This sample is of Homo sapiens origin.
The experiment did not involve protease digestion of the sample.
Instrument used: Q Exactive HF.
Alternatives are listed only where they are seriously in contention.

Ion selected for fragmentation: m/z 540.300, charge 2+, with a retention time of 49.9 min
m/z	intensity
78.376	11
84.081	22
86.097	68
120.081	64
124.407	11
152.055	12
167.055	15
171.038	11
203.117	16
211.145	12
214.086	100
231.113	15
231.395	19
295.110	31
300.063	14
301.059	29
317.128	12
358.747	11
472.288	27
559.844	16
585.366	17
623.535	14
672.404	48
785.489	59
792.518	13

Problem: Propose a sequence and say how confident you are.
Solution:
- FM[Oxidation]LSISPRL - 95%

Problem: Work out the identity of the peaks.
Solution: 472.288 y4; 585.366 y5 +I; 672.404 y6 +S; 785.489 y7 +L; 295.110 b2 +FM[Oxidation]; 231.113 b2-CH4SO; 86.097 immonium L/I; 120.081 immonium F

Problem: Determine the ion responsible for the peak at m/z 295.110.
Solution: The ion b2 accounts for m/z 295.110: the first 2 residues (FM), charge 1+.